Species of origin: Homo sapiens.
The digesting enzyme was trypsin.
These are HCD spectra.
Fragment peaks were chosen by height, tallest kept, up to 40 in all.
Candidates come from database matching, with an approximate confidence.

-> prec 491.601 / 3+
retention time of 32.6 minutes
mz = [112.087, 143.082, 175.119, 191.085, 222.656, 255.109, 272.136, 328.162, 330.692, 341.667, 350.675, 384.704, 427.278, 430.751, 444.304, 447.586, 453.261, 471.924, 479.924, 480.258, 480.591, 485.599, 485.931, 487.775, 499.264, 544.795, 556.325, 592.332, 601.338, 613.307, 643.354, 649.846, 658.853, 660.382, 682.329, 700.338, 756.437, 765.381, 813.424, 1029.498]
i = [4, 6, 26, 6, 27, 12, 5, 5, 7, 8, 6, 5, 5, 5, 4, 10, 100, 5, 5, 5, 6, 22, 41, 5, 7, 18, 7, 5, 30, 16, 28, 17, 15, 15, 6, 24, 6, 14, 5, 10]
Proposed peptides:
1. DRINNSLSELRR (very high, 99%)
Mods: none
Molecular formula: C59H105N23O21
Intensity explained: 85%
Order taken from the database: S8-E9, L10-R11
Fragment assignments: 175.119 y1, 444.304 y3, 222.656 y3 2+, 660.382 y5, 330.692 y5 2+, 430.751 y7 2+, 487.775 y8 2+, 544.795 y9 2+, 601.338 y10 2+, 453.261 y11 3+, 272.136 b2, 499.264 b4, 613.307 b5, 700.338 b6, 350.675 b6 2+, 813.424 b7, 1029.498 b9, 649.846 b11 2+, 427.278 y3-NH3, 556.325 y4-NH3, 643.354 y5-NH3, 756.437 y6-NH3, 592.332 y10-H2O 2+, 255.109 b2-NH3, 682.329 b6-H2O, 341.667 b6-H2O 2+, 485.599 precursor-H2O 3+, 485.931 precursor-NH3 3+, 112.087 Imm-R-NH3